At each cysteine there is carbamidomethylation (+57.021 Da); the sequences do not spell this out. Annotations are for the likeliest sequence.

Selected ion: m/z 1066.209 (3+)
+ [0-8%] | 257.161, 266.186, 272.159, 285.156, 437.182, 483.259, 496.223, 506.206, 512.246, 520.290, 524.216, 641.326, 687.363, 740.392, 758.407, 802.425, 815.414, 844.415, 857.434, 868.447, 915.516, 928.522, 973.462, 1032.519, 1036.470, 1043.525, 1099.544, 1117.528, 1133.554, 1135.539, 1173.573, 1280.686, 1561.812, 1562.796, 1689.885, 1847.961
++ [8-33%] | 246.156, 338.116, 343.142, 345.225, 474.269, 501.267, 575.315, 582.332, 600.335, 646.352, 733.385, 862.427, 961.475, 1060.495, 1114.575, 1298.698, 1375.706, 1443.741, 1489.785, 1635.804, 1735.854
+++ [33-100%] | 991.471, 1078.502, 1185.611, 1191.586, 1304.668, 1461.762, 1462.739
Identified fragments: none
Candidate: no peptide assigned
Neutral mass: 3195.605 Da

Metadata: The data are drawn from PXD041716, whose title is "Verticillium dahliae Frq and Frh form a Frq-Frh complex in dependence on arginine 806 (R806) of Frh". The biological material was derived from Verticillium dahliae JR2. The sample: strain: JR2; material: mycelium; medium: simulated xylem medium; time: 2 days; extract: GFP pull-down eluate. The peptides result from digestion with trypsin. Instrument | Q Exactive HF. These are deconvoluted peaks, so an ion of higher charge, the precursor included, can appear at its 1+ m/z.